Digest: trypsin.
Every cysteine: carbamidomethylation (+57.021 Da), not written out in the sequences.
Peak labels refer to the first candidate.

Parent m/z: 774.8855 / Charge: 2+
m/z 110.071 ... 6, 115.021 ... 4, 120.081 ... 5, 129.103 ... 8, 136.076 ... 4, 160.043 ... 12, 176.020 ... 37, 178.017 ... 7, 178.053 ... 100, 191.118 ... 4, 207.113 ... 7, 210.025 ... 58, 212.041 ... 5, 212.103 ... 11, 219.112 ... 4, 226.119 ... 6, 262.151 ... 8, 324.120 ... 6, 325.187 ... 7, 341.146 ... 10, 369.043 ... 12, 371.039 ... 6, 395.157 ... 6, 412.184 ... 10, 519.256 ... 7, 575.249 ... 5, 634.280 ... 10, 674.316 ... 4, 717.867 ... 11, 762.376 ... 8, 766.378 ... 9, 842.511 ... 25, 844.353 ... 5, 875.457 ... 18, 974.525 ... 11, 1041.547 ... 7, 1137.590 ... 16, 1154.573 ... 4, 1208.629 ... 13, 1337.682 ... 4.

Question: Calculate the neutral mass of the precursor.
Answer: 1547.756 Da, i.e. (m/z − 1.00728) × 2.

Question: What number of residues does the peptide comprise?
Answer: The peptide is 13 residues long.

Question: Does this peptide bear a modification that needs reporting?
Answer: None.

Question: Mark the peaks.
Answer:
- 262.151: y2+
- 519.256: y4+
- 634.280: y5+
- 762.376: y6+
- 875.457: y7+
- 974.525: y8+
- 1137.590: y9+
- 1208.629: y10+
- 1337.682: y11+
- 717.867: y12++
- 212.103: b2+
- 341.146: b3+
- 412.184: b4+
- 575.249: b5+
- 674.316: b6+
- 324.120: b3-NH3+
- 395.157: b4-NH3+
- 766.378: precursor-NH3++
- 136.076: imm(Y)

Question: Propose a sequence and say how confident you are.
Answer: NPEAYVLKDQESR (0.99)

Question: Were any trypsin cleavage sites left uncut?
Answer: Uncut after K8; total 1.

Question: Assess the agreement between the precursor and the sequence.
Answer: Calculation gives m/z 774.8863, hence an error of -1.0 ppm.